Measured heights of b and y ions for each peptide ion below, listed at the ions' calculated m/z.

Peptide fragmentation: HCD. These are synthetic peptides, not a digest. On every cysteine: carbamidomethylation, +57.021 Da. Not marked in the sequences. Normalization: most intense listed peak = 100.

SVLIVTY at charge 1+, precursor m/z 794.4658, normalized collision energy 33
<pre>
182.0812 ... 2 = y1
187.1077 ... 30 = b2
283.1288 ... 11 = y2
300.1918 ... 100 = b3
382.1973 ... 2 = y3
413.2758 ... 32 = b4
512.3442 ... 3 = b5
</pre>

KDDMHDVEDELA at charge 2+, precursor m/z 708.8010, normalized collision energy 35
<pre>
203.1390 ... 41 = y2
244.1292 ... 10 = b2
359.1561 ... 10 = b3
371.6449 ... 44 = b6^2
421.1791 ... 19 = b7^2
485.7004 ... 26 = b8^2
490.1966 ... 5 = b4
543.2139 ... 100 = b9^2
607.7352 ... 63 = b10^2
627.2555 ... 34 = b5
664.2772 ... 8 = b11^2
742.2825 ... 40 = b6
841.3509 ... 25 = b7
970.3935 ... 14 = b8
1085.4204 ... 26 = b9
1214.4630 ... 36 = b10
</pre>

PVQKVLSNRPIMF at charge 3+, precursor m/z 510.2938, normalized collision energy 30
<pre>
166.0863 ... 100 = y1
197.1284 ... 22 = b2
276.6788 ... 5 = b5^2
297.1267 ... 19 = y2
325.1870 ... 21 = b3
333.2209 ... 7 = b6^2
453.2820 ... 12 = b4
489.2655 ... 1 = y8^2
507.2636 ... 3 = y4
511.8089 ... 16 = b9^2
552.3504 ... 12 = b5
560.3353 ... 13 = b10^2
616.8773 ... 86 = b11^2
663.3647 ... 3 = y5
665.4344 ... 3 = b6
666.8765 ... 9 = y11^2
682.3976 ... 34 = b12^2
716.4106 ... 12 = y12^2
777.4076 ... 10 = y6
864.4396 ... 25 = y7
977.5237 ... 14 = y8
1076.5922 ... 8 = y9
1204.6871 ... 2 = y10
</pre>